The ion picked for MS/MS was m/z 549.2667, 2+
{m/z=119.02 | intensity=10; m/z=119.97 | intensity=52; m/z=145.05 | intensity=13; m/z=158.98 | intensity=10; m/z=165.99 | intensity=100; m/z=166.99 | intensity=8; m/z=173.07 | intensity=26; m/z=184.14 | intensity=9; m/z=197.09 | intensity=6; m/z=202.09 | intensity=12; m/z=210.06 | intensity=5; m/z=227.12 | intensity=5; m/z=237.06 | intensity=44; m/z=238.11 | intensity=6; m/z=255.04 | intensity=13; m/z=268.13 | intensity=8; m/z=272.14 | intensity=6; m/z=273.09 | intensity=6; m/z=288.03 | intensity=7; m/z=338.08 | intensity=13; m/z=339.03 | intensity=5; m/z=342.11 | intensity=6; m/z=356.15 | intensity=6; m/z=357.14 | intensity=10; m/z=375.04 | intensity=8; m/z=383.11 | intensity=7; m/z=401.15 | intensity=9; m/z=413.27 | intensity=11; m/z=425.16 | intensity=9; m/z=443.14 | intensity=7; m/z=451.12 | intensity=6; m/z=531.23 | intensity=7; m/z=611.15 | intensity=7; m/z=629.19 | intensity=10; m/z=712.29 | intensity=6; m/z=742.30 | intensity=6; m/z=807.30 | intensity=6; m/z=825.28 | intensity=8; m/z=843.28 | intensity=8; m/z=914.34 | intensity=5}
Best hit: GGSASTWLTAF
Match probability: 0.99
Could also be: none found
Error: -0.1 ppm
Backbone bonds with an ion: 6 of 10
Taxon: Homo sapiens
Observed mass: 1096.519 Da
Residues whose order the peaks leave open: G1-S3, S5-W7
Identified fragments:
ion	m/z
y1 +F	165.99
y2 +A	237.06
y3 +T	338.08
y4 +L	451.12
y7 +STW	825.28
b3 +GGS	202.09
b4 +A	273.09
y7-H2O	807.30
b3-H2O	184.14
b4-H2O	255.04
b5-H2O	342.11
b6-H2O	443.14
b7-H2O	629.19
b8-H2O	742.30
b9-H2O	843.28
b10-H2O	914.34
imm. F	119.97
imm. W	158.98

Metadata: Sample origin: Homo sapiens. The sample: material: frozen kidney biopsy tissue; extract: IgG co-immunoprecipitation (protein G beads). The proteins were cleaved with trypsin. Instrument: Orbitrap Fusion Lumos, HCD. Low-resolution MS/MS; allow 0.5 m/z on fragment masses.